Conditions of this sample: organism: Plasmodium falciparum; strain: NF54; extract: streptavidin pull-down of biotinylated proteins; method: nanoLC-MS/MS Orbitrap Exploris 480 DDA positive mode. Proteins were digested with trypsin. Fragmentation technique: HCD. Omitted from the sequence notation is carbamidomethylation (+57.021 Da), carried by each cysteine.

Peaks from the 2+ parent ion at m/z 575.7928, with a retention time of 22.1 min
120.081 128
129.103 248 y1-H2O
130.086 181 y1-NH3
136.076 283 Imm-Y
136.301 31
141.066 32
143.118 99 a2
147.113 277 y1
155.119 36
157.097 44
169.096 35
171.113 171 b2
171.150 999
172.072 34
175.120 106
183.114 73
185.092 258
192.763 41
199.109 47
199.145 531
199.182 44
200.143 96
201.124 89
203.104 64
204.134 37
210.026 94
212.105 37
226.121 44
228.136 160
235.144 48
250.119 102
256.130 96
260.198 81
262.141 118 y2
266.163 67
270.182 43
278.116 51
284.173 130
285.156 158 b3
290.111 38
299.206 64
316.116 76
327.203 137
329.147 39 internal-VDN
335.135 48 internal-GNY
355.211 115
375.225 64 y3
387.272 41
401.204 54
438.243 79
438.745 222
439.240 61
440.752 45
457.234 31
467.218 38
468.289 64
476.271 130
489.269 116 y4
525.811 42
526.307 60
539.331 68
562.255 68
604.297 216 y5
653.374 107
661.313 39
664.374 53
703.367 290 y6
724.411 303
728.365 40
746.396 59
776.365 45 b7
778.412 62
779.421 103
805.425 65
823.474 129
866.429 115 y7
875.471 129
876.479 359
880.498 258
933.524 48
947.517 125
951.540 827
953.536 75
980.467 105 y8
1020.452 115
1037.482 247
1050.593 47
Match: LGNYVDNIDK (prob. 99%)
Chemical formula: C50H79N13O18; Calculated monoisotopic mass: 1149.5666 Da; Precursor error: +3.9 ppm; Share of listed intensity explained: 24%; Bonds covered: 8 of 9; Observed mass: 1149.571 Da; Order taken from the database: L1-G2
Looks chimeric with: VVAGVANALAHK (2+, m/z 575.34): 199.145 [b2] | 270.182 [b3] | 284.173 [y2] | 327.203 [b4] | 355.211 [y3] | 539.331 [y5] | 653.374 [y6] | 724.411 [y7] | 880.498 [y9] | 951.540 [y10]